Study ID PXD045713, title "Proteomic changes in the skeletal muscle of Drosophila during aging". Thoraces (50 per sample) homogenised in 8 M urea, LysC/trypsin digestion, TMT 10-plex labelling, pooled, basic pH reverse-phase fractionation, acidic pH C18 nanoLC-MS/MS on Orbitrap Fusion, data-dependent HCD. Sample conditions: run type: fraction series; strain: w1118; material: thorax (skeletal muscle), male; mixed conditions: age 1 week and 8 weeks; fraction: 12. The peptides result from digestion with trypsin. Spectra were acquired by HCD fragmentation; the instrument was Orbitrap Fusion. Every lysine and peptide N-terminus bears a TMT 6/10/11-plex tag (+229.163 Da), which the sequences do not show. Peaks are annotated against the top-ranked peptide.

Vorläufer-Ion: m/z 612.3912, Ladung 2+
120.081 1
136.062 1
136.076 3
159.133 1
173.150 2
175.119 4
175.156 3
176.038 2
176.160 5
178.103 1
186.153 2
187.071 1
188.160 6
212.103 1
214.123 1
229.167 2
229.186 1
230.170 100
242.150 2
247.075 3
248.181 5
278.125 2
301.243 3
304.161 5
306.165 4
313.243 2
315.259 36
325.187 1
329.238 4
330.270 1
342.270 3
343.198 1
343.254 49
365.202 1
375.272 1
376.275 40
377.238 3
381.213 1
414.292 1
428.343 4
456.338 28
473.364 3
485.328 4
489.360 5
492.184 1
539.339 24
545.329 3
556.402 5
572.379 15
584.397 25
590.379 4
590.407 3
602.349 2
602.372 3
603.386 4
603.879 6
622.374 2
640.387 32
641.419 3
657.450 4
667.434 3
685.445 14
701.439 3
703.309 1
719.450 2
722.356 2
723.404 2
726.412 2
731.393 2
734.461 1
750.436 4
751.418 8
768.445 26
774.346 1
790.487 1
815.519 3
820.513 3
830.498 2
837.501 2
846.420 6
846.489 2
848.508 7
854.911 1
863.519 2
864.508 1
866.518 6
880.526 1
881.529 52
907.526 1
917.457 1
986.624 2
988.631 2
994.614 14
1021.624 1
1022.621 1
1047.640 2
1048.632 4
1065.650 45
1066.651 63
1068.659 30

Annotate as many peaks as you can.
Y immonium at 136.076 | tag ion at 230.170 | internal-IAG at 242.150 | a1 at 315.259 | internal-IAGT at 343.198 | b1 at 343.254 | y1 at 376.275 | a2 at 428.343 | b2 at 456.338 | y2 at 539.339 | a4 at 556.402 | b4 at 584.397 | p-H2O++ at 603.386 | p-NH3++ at 603.879 | y3-H2O at 622.374 | y3 at 640.387 | a5 at 657.450 | b5-H2O at 667.434 | b5 at 685.445 | y5-H2O at 750.436 | y5-NH3 at 751.418 | y5 at 768.445 | a6 at 820.513 | b6-H2O at 830.498 | b6 at 848.508 | y6-H2O at 863.519 | y6-NH3 at 864.508 | y6 at 881.529

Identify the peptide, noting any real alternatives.
LIAGTYK [0.95]